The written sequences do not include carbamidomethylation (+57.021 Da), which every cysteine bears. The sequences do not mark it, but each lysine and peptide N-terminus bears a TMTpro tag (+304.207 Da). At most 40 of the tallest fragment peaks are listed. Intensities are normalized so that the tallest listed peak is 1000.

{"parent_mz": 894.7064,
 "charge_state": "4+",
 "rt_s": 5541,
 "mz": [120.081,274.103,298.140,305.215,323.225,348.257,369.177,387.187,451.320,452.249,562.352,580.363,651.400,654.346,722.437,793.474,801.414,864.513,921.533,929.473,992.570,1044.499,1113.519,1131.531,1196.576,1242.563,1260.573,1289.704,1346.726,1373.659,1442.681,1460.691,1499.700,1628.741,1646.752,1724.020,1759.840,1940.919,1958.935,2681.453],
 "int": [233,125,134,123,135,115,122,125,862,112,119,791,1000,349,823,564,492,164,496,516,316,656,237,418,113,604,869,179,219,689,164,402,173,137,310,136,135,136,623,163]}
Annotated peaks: 451.320: y1+, 580.363: y2+, 651.400: y3+, 722.437: y4+, 793.474: y5+, 864.513: y6+, 921.533: y7+, 992.570: y8+, 1289.704: y11+, 1346.726: y12+, 452.249: b1+, 654.346: b3+, 801.414: b4+, 929.473: b5+, 1044.499: b6+, 1131.531: b7+, 1260.573: b8+, 1373.659: b9+, 1460.691: b10+, 1646.752: b12+, 1759.840: b13+, 1958.935: b15+, 562.352: y2-H2O+, 1113.519: b7-H2O+, 1196.576: b8-CH4SO+, 1242.563: b8-H2O+, 1442.681: b10-H2O+, 1499.700: b11-H2O+, 1628.741: b12-H2O+, 1940.919: b15-H2O+, 274.103: internal-SGE, 298.140: internal-PAE, 369.177: internal-PAEA, 387.187: internal-ELSG, 120.081: imm. F, 305.215: whole tag
Plausible peptides:
1. M(ox)TTFQDSELSGELQAALSGPAEAGAAAAEK (0.99)
Molecular formula: C140[13C]14H249N35[15N]4O55S
Calculated monoisotopic mass: 3574.7958 Da
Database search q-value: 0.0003
Taxon: Rattus norvegicus

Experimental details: The origin of the sample is Rattus norvegicus. Digestion enzyme: trypsin. These spectra were measured on Q Exactive HF.